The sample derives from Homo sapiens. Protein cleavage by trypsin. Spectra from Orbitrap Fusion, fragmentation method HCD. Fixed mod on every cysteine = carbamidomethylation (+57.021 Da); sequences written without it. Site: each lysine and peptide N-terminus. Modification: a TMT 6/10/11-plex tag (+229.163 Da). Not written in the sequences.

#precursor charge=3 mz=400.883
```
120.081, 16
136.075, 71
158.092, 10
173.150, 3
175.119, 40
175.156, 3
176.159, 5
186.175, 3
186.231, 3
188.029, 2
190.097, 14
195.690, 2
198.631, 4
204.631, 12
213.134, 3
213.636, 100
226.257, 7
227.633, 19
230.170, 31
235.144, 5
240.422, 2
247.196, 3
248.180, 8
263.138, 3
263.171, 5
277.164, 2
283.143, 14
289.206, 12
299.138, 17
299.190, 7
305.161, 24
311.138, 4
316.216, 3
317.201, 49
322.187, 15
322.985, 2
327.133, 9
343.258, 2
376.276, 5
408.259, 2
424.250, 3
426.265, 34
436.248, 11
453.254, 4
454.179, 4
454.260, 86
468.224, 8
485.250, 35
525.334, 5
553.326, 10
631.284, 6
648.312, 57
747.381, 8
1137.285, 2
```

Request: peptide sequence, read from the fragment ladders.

The 3+ precursor ion, m/z 400.883, has neutral mass 1199.627 Da.

We read the y series from the C-terminus, starting from water plus a proton (19.018):
y1 175.119: +156.101 = R
y2 322.187: +147.068 = F
y3 485.250: +163.063 = Y
y4 648.312: +163.062 = Y
y5 747.381: +99.069 = V
Going from the last y ion to the whole peptide (MH+): 453.25 = possibly H + S, after taking off the terminal +229.16 (order not shown)

We read the b series from the N-terminus, starting from a proton (1.007):
b1 317.201: +316.194 = S with the terminal +229.16
b2 454.260: +137.059 = H
b3 553.326: +99.066 = V

Peptide: SHVYYFR | calculated mass: 1199.629 Da.

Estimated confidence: 0.99
Fragment assignments: {"imm. F": 120.081, "imm. Y": 136.075, "y1-NH3": 158.092, "y1": 175.119, "b2++": 227.633, "whole tag": 230.170, "internal-VY-CO": 235.144, "internal-VY": 263.138, "internal-YF-CO": 283.143, "a1": 289.206, "internal-YY-CO": 299.138, "y2-NH3": 305.161, "internal-YF": 311.138, "b1": 317.201, "y2": 322.187, "internal-YY": 327.133, "a2": 426.265, "b2-H2O": 436.248, "b2": 454.260, "y3-NH3": 468.224, "y3": 485.250, "a3": 525.334, "b3": 553.326, "y4-NH3": 631.284, "y4": 648.312, "y5": 747.381}